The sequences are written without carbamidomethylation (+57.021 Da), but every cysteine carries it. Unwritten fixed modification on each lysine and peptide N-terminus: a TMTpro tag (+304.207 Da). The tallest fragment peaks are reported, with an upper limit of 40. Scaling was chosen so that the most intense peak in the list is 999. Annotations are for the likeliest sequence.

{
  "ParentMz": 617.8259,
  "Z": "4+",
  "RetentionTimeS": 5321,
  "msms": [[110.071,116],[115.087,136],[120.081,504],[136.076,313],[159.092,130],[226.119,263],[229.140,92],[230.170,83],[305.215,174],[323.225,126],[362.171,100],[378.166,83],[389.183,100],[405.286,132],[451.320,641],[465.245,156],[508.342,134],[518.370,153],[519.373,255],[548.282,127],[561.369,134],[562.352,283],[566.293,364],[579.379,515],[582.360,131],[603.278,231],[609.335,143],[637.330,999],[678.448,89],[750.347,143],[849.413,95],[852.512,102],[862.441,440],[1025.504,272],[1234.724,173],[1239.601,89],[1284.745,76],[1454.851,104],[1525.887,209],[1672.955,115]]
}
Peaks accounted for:
451.320: y1+ +K
579.379: y2+ +Q
678.448: y3+ +V
852.512: y5+ +SS
465.245: b1+ +C
566.293: b2+ +T
637.330: b3+ +A
862.441: b5+ +PQ
1025.504: b6+ +Y
1239.601: b8+ +VD
561.369: y2-H2O+
562.352: y2-NH3+
548.282: b2-H2O+
609.335: a3+
226.119: int(PQ)
362.171: int(VDF)
378.166: int(YVD)
389.183: int(PQY)
603.278: int(PQYVD)
750.347: int(PQYVDF)
120.081: immonium F
136.076: immonium Y
305.215: cleaved tag
Interpretation: CTAPQYVDFVMSSVQK - very strong
Calculated monoisotopic mass: 2467.2736 Da | Matched intensity: 74% | Cleavages seen: 10 of 15 | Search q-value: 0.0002 | Protein's organism: Rattus norvegicus

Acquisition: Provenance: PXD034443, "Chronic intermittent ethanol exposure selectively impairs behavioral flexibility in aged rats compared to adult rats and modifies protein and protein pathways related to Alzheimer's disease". Sample source (organism): Rattus norvegicus. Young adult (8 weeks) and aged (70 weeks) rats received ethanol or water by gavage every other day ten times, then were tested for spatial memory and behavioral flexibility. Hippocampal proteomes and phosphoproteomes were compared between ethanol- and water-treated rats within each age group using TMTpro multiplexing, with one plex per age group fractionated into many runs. The sample: material: hippocampus; time: young adult (8 weeks old at start); tmt mix: ethanol gavage and water gavage rats; fraction: 10. Digestion protease: trypsin. Instrument of acquisition: Q Exactive HF.